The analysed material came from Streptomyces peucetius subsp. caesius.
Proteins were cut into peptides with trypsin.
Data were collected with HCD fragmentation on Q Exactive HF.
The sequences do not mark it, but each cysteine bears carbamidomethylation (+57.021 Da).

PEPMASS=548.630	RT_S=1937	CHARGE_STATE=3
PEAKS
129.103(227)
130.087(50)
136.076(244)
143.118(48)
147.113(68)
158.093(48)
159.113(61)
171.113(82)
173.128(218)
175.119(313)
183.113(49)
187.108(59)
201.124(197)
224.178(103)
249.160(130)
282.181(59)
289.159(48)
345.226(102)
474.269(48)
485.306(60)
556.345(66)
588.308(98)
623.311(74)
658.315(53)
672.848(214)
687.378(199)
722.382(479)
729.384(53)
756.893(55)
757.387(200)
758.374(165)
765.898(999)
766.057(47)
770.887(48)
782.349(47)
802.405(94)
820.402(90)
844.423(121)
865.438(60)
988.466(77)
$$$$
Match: ISVVTRADDVNEAVR
Match confidence: high
Other candidates: none close
Mods: none
Monoisotopic mass: 1642.8638 Da
Explained intensity: 69%
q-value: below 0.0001
Taxon: Streptomyces peucetius
Observed mass: 1642.868 Da
Order not shown by the fragments: T5-R6, A7-D8, A13-V14
Fragment matches:
143.118 AV-CO internal
158.093 y1-NH3
159.113 SV-CO internal
171.113 AV internal
173.128 a2
175.119 y1
183.113 b2-H2O
187.108 SV internal
201.124 b2
282.181 b3-H2O
345.226 y3
474.269 y4
588.308 y5
623.311 y11++
672.848 y12++
687.378 y6
722.382 y13++
756.893 y14-H2O++
757.387 y14-NH3++
765.898 y14++
802.405 y7
988.466 y9